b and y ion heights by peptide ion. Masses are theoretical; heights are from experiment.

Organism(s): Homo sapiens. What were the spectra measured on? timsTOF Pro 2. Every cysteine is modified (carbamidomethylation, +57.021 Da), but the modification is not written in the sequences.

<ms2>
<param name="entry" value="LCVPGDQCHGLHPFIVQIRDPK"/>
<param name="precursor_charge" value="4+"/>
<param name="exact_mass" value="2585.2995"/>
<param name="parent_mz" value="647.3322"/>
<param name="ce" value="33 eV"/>
<mz>244.166 258.150 274.122 515.294 527.265 606.859 687.806 756.436 760.441 855.505 908.986 968.589 1059.039 1107.565 1212.710 1462.853</mz>
<intensity>15 39 100 46 75 14 50 42 42 14 18 42 86 74 17 53</intensity>
<label>"y2" "y4++" "b2" "y4" "b5" "y10++" "b12++" "y6" "y13++" "y7" "y15++" "y8" "y18++" "y19++" "y10" "y12"</label>
</ms2>

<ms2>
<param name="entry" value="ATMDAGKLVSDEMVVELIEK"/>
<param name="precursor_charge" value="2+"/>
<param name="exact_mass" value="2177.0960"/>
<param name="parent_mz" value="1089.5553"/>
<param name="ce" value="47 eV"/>
<mz>276.155 389.239 419.159 490.197 502.324 631.366 675.313 788.397 887.466 1089.525 1089.586 1204.613 1291.645 1349.608 1503.797 1676.787</mz>
<intensity>36 78 48 36 47 58 52 62 40 100 86 63 30 41 16 14</intensity>
<label>"y2" "y3" "b4" "b5" "y4" "y5" "b7" "b8" "b9" "b11" "y9" "y10" "y11" "b13" "y13" "b16"</label>
</ms2>

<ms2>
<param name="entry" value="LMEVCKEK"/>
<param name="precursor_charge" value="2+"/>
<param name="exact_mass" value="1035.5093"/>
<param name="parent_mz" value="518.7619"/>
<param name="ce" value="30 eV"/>
<mz>404.250 564.281 663.349 792.392 923.432</mz>
<intensity>100 96 85 45 58</intensity>
<label>"y3" "y4" "y5" "y6" "y7"</label>
</ms2>

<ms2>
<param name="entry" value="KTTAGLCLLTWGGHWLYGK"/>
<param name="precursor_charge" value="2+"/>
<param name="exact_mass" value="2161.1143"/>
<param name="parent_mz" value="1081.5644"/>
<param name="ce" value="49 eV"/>
<mz>204.134 402.235 480.282 572.340 666.361 845.455 958.539 1103.542 1204.590 1590.789</mz>
<intensity>100 17 64 35 56 50 21 35 41 55</intensity>
<label>"y2" "b4" "y4" "b6" "y5" "b8" "b9" "y9" "y10" "y13"</label>
</ms2>

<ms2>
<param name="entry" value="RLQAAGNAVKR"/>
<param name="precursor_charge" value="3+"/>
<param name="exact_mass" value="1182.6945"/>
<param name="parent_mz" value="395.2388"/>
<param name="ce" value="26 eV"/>
<mz>303.214 398.251 402.282 469.288 473.319 540.325 587.362 597.347 644.384 711.390 782.427</mz>
<intensity>11 26 68 96 57 32 78 100 10 44 9</intensity>
<label>"y2" "b3" "y3" "b4" "y4" "b5" "y5" "b6" "y6" "b7" "b8"</label>
</ms2>

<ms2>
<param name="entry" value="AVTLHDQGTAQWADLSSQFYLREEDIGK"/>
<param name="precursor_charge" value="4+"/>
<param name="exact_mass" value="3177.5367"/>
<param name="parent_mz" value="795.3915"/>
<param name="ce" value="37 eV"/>
<mz>204.134 317.218 432.245 462.233 497.751 561.781 561.793 637.330 654.820 690.330 699.357 742.873 747.852 765.389 786.389 822.410 842.931 846.432 891.426 900.444 923.458 935.963 994.495 1028.990 1029.002 1093.032 1122.554 1122.579 1269.647 1571.770</mz>
<intensity>78 57 54 100 10 51 35 35 48 71 74 12 45 62 66 10 70 70 62 66 44 75 52 47 49 48 66 39 10 23</intensity>
<label>"y2" "y3" "y4" "b9++" "b10++" "b11++" "y9++" "b6" "b12++" "y6" "y11++" "y12++" "b14++" "b7" "y13++" "b8" "y14++" "y7" "b17++" "y15++" "b9" "y16++" "b10" "b19++" "y17++" "y18++" "b11" "y9" "y10" "y13"</label>
</ms2>

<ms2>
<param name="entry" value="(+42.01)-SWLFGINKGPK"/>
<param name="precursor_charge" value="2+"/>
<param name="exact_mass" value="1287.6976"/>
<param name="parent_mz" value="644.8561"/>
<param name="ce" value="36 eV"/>
<mz>301.187 316.129 429.213 429.282 543.325 576.282 633.303 656.409 713.430 860.499 973.583</mz>
<intensity>6 30 14 27 45 6 27 20 30 100 35</intensity>
<label>"y3" "b2" "b3" "y4" "y5" "b4" "b5" "y6" "y7" "y8" "y9"</label>
</ms2>

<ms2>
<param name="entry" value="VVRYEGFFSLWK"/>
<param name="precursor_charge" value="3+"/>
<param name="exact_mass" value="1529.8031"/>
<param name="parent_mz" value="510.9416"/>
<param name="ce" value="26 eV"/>
<mz>333.192 446.276 533.308 647.351 666.840 680.377 704.373 716.375 827.445 1085.542</mz>
<intensity>17 35 100 18 36 7 24 9 28 8</intensity>
<label>"y2" "y3" "y4" "b5" "y10++" "y5" "b6" "y11++" "y6" "b9"</label>
</ms2>

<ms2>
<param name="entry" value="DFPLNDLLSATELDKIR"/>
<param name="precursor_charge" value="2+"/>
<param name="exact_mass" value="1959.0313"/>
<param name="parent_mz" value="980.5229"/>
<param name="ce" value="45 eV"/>
<mz>360.155 416.298 473.239 531.325 587.282 644.409 702.309 773.452 815.393 874.499 928.477 945.536 1015.509 1032.568 1145.652 1258.737 1373.763 1487.806 1600.891 1697.943</mz>
<intensity>70 57 72 37 44 100 34 53 12 10 10 45 22 33 29 37 24 10 28 21</intensity>
<label>"b3" "y3" "b4" "y4" "b5" "y5" "b6" "y6" "b7" "y7" "b8" "y8" "b9" "y9" "y10" "y11" "y12" "y13" "y14" "y15"</label>
</ms2>

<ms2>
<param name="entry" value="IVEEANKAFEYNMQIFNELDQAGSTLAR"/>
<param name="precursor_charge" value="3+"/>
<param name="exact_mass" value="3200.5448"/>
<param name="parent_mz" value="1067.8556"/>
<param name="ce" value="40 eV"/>
<mz>246.156 359.240 460.288 501.766 542.282 547.320 604.341 637.820 647.819 656.325 675.378 704.841 711.355 767.897 770.361 784.420 803.437 831.926 834.390 855.457 890.932 897.446 918.464 1002.525 1021.488 1031.548 1086.009 1131.568 1160.591 1174.055 1264.094 1273.621 1274.634 1294.631 1299.613 1408.674 1421.702 1422.163 1478.705 1514.224 1534.786 1539.715 1667.773</mz>
<intensity>61 41 59 21 44 44 94 19 31 12 100 26 10 24 44 24 10 44 65 41 54 66 45 19 27 31 55 9 9 9 10 59 19 19 39 43 9 21 48 21 57 20 9</intensity>
<label>"y2" "y3" "y4" "b9++" "b5" "y5" "y6" "y12++" "b11++" "b6" "y7" "b12++" "y13++" "y14++" "b13++" "b7" "y8" "y15++" "b14++" "b8" "b15++" "y16++" "y9" "b9" "b17++" "y10" "b18++" "b10" "y11" "y20++" "b21++" "y22++" "y12" "b11" "b22++" "b12" "y13" "b25++" "b26++" "b27++" "y14" "b13" "b14"</label>
</ms2>

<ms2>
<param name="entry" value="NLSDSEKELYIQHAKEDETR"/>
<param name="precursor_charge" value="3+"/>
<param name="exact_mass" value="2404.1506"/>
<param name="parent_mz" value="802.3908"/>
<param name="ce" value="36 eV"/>
<mz>276.167 405.209 424.709 493.239 508.748 520.236 557.268 590.280 613.810 646.268 649.279 695.341 777.374 779.381 848.411 880.452 903.405 985.470 988.490 1000.982 1046.003 1089.519 1113.528 1179.553 1292.637</mz>
<intensity>100 54 41 30 64 13 64 82 58 12 72 43 73 27 33 76 12 84 84 46 78 64 64 13 52</intensity>
<label>"y2" "y3" "y7++" "y8++" "b9++" "y4" "y9++" "b10++" "y10++" "b6" "y5" "y11++" "y6" "b13++" "y7" "y14++" "b8" "y8" "y16++" "b17++" "y17++" "y18++" "y9" "b10" "b11"</label>
</ms2>

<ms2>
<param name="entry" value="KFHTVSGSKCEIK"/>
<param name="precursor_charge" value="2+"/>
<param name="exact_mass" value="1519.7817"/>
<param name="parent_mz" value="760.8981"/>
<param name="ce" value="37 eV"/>
<mz>413.230 613.346 700.378 757.399 821.419 1007.519 1261.599</mz>
<intensity>57 22 33 100 50 52 22</intensity>
<label>"b3" "b5" "b6" "b7" "y7" "y9" "b11"</label>
</ms2>